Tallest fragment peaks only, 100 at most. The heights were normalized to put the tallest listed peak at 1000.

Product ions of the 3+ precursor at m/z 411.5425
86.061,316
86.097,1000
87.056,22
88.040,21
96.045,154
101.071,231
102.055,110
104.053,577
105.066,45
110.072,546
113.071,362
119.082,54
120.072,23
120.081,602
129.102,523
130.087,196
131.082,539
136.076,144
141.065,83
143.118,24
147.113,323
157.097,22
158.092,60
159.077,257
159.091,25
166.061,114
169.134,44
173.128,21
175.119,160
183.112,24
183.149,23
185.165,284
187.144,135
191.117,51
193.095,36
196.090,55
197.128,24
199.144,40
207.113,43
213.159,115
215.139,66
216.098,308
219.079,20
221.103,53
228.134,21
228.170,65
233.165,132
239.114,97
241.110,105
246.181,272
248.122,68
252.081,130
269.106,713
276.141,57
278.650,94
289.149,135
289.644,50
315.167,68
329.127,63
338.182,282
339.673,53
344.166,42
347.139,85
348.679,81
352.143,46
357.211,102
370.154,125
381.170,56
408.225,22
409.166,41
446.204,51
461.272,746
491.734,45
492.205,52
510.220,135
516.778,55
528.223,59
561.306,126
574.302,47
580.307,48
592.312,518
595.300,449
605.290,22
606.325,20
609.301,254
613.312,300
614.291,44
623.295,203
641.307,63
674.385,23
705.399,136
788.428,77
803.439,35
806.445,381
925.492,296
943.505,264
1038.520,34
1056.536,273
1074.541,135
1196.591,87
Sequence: GTMHTLMSQVK
Chance of being right: 99%
Modifications: none | Chemical formula: C51H89N15O16S2 | Monoisotopic mass: 1231.6053 Da | Precursor mass error: +0.3 ppm | Bond coverage: 8 of 10 | Neutral mass: 1231.606 Da
Peak assignments: 147.113 -> y1; 246.181 -> y2; 461.272 -> y4; 592.312 -> y5; 705.399 -> y6; 806.445 -> y7; 943.505 -> y8; 1074.541 -> y9; 159.077 -> b2; 528.223 -> b5; 641.307 -> b6; 129.102 -> y1-18; 130.087 -> y1-17; 228.170 -> y2-18; 357.211 -> y3-17; 574.302 -> y5-18; 788.428 -> y7-18; 925.492 -> y8-18; 1056.536 -> y9-18; 141.065 -> b2-18; 409.166 -> b4-18; 623.295 -> b6-18; 131.082 -> a2; 613.312 -> a6; 187.144 -> TL-28 internal; 197.128 -> TL-18 internal; 215.139 -> TL internal; 216.098 -> SQ internal; 219.079 -> MS internal; 221.103 -> HT-18 internal; 228.134 -> QV internal; 239.114 -> HT internal; 241.110 -> MH-28 internal; 269.106 -> MH internal; 315.167 -> SQV internal; 329.127 -> MSQ-18 internal; 347.139 -> MSQ internal; 352.143 -> TMH-18 internal; 370.154 -> TMH internal; 446.204 -> MSQV internal; 86.097 -> L/I immonium; 101.071 -> Q immonium; 104.053 -> M immonium; 110.072 -> H immonium

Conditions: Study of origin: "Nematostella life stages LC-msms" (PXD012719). Organism: Nematostella vectensis. Proteins were digested with trypsin. Recorded on Q Exactive. Charge deconvolution was applied to those fragments whose charge was readable.